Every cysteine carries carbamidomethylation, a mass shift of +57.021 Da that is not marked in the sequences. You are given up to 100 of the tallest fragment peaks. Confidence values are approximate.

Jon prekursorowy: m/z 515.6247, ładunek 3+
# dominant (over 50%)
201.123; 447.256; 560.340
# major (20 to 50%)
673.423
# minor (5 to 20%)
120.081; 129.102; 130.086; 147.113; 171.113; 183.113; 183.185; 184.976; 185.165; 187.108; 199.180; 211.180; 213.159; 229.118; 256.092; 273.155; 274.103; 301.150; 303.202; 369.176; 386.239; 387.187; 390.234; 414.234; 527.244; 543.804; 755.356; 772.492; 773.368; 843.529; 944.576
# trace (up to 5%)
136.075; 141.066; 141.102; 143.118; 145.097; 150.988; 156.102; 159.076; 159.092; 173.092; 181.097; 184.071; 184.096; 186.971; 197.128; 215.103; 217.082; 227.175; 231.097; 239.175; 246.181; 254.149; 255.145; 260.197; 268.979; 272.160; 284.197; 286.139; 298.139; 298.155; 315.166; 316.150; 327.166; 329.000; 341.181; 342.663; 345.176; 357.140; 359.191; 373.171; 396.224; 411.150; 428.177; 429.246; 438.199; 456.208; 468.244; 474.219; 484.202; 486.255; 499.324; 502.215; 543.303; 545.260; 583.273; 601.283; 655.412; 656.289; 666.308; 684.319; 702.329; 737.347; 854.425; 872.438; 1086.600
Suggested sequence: DLGTDVTAVLIGSGVK (0.99)
Mods: none | Molecular formula: C67H117N17O24 | Theoretical neutral mass: 1543.8457 Da | From protein: Caffeyl-CoA reductase-Etf complex subunit CarE (etfA, C7G573)
Assigned peaks: y1-18 129.102, y1-17 130.086, int GT-18 141.066, int LG-28 143.118, int TA-28 145.097, y1 147.113, int GT 159.076, int LG 171.113, int TA 173.092, int VL-28 185.165, y4-17(2+) 187.108, int LI-28 199.180, a2 201.123, int VL 213.159, int DV 215.103, int TD 217.082, int LI 227.175, b2 229.118, y2 246.181, int GTD-18 256.092, y6-17(2+) 272.160, int GTD 274.103, int AVL 284.197, b3 286.139, int TDV-18 298.139, int GSGV 301.150, y3 303.202, int IGSG 315.166, int TDV 316.150, a4 359.191, b4-18 369.176, int GTDV 373.171, b4 387.187, y4 390.234, y5-18 429.246, y5 447.256, a5 474.219, b5-18 484.202, b5 502.215, y6 560.340, b6-18 583.273, b6 601.283, y7-18 655.412, y7 673.423, b7-18 684.319, b7 702.329, b8-18 755.356, y8 772.492, b8 773.368, y9 843.529, b9-18 854.425, b9 872.438, y10 944.576

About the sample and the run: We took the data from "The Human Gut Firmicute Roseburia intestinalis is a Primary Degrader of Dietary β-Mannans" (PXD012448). Sample source (organism): Roseburia intestinalis L1-82. Sample details: strain: L1-82; genome: PRJNA30005; medium: YCFA with 0.5% glucose; time: mid-exponential phase. Protein cleavage by trypsin. Acquired on Q Exactive with HCD.